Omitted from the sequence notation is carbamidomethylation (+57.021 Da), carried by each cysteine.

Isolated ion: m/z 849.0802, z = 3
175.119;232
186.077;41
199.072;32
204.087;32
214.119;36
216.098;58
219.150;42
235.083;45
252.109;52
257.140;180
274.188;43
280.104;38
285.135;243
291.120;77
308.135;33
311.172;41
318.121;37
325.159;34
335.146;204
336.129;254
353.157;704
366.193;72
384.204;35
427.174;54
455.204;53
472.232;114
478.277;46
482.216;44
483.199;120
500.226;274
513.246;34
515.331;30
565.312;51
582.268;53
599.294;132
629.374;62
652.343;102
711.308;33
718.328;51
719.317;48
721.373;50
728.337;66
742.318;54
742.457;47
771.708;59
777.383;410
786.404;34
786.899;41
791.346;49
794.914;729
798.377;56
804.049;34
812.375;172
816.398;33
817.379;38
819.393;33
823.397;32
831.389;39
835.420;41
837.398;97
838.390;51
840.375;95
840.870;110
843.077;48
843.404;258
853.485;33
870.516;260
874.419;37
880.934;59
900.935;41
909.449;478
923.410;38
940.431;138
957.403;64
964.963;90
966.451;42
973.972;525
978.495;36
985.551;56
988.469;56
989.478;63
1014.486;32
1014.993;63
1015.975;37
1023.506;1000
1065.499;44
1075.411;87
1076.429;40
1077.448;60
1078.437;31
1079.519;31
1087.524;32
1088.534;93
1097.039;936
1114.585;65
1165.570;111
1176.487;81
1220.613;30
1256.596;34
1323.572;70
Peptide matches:
- TNHFVEGGDFGNREDQINNLLR: 0.98
Molecular formula: C108H165N35O37; Error: +3.2 ppm; Bond coverage: 15 of 21; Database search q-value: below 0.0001; Precursor neutral mass: 2544.219 Da; Order taken from the database: T1-N2, G8-D9, G11-R13, N19-L21
Fragment annotation: 175.119 = y1 | 199.072 = b2-NH3 | 216.098 = b2 | 252.109 = int. NH | 257.140 = int. HF-CO | 285.135 = int. HF | 325.159 = a3 | 335.146 = b3-H2O | 336.129 = b3-NH3 | 353.157 = b3 | 384.204 = int. HFV | 472.232 = a4 | 482.216 = b4-H2O | 483.199 = b4-NH3 | 500.226 = b4 | 513.246 = int. HFVE | 515.331 = y4 | 582.268 = b5-NH3 | 599.294 = b5 | 629.374 = y5 | 711.308 = b6-NH3 | 721.373 = y12^2 | 728.337 = b6 | 742.457 = y6 | 777.383 = y20^3 | 786.404 = y13-NH3^2 | 786.899 = y13-NH3^2+i | 794.914 = y13^2 | 843.077 = precursor-H2O^3 | 843.404 = precursor-NH3^3 | 853.485 = y7-NH3 | 870.516 = y7 | 880.934 = y15^2 | 900.935 = y16-NH3^2 | 909.449 = y16^2 | 957.403 = b9 | 964.963 = y17-H2O^2 | 973.972 = y17^2 | 985.551 = y8 | 1014.993 = y18-NH3^2 | 1023.506 = y18^2 | 1088.534 = y19-NH3^2 | 1097.039 = y19^2 | 1114.585 = y9 | 1165.570 = y20^2

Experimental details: The proteins underwent trypsin digestion. Precursors were fragmented using HCD.